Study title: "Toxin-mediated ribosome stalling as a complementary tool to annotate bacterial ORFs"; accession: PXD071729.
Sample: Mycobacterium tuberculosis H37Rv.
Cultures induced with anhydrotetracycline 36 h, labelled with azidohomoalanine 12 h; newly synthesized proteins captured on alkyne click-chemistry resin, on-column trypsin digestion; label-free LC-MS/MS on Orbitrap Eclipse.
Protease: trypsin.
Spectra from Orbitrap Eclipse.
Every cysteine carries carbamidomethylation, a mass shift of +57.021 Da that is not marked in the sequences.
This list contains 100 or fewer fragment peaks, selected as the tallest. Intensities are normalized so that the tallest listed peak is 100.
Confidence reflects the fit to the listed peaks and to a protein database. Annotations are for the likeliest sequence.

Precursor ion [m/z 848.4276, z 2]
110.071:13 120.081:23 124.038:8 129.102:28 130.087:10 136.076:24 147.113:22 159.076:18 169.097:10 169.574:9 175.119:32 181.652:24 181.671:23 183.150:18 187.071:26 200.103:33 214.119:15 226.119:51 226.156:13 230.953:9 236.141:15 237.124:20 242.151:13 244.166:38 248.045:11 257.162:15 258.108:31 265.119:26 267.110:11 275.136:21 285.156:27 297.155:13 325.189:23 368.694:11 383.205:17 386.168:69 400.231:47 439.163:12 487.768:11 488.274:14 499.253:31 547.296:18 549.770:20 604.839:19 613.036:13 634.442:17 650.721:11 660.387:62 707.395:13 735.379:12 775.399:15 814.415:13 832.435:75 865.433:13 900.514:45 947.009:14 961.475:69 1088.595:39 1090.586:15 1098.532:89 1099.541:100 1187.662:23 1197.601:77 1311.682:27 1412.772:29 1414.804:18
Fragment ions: y1 = 175.119; y4 = 400.231; y5 = 547.296; y6 = 660.387; y8 = 832.435; y9 = 961.475; y10 = 1098.532; y10^2+ = 549.770; y11 = 1197.601; b2 = 187.071; b3 = 258.108; b4 = 386.168; b5 = 499.253; b7 = 735.379; y4-NH3 = 383.205; y8-H2O = 814.415; a2 = 159.076; int AQ = 200.103; int PGA = 226.119; int QI = 242.151; int HE = 267.110; immonium H = 110.071; immonium F = 120.081; y10 iso1 = 1099.541
Sequences that fit: {"DAAQIVHEGDIFPGAR": "99%"}
Formula: C74H114N22O24
Bonds covered: 11 of 15
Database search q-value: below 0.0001
Source protein: tRNA (adenine(58)-N(1))-methyltransferase TrmI (trmI, P9WFZ1)
Taxon: Mycobacterium tuberculosis
Order not shown by the fragments: D1-A2, G9-D10, P13-A15